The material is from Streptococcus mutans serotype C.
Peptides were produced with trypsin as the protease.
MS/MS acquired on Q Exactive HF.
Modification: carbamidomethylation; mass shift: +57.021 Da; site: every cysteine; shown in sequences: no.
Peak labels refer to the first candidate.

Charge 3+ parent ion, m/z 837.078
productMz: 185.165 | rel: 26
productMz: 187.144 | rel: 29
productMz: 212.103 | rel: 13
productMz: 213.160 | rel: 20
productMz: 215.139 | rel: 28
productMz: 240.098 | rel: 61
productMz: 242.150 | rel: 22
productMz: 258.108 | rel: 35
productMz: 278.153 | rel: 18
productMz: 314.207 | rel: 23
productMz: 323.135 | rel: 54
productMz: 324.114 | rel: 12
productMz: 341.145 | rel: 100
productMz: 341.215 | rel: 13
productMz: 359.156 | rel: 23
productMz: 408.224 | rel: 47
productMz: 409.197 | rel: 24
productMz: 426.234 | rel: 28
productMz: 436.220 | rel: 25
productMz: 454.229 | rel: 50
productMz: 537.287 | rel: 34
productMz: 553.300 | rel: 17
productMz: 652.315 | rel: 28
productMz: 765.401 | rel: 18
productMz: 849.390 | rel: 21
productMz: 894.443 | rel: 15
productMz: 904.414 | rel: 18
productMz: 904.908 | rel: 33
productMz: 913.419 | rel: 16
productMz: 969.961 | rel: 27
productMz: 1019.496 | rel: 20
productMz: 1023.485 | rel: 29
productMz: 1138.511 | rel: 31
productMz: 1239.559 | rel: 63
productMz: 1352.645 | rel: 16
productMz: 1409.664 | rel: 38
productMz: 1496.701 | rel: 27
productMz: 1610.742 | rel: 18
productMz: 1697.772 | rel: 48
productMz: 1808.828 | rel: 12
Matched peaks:
m/z 278.153: y2 +MK
m/z 409.197: y3 +M
m/z 537.287: y4 +K
m/z 652.315: y5 +D
m/z 765.401: y6 +I
m/z 894.443: y7 +E
m/z 1023.485: y8 +E
m/z 1138.511: y9 +D
m/z 1239.559: y10 +T
m/z 1352.645: y11 +L
m/z 1409.664: y12 +G
m/z 1496.701: y13 +S
m/z 1610.742: y14 +N
m/z 1697.772: y15 +S
m/z 849.390: y15^2
m/z 913.419: y16^2 +Q
m/z 969.961: y17^2 +I
m/z 1019.496: y18^2 +V
m/z 258.108: b2 +EQ
m/z 359.156: b3 +T
m/z 904.414: y16-H2O^2
m/z 904.908: y16-NH3^2
m/z 240.098: b2-H2O
m/z 341.145: b3-H2O
m/z 454.229: b4-H2O
m/z 553.300: b5-H2O
m/z 185.165: IV-CO internal
m/z 187.144: TI-CO internal
m/z 213.160: IV internal
m/z 215.139: TI internal
m/z 242.150: IQ internal
m/z 314.207: TIV internal
Putative peptide: EQTIVIQSNSGLTDEEIDKMMK
Estimated confidence: near certain
Elemental formula: C104H177N27O40S2 | Monoisotopic mass: 2508.2088 Da | Share of listed intensity explained: 83% | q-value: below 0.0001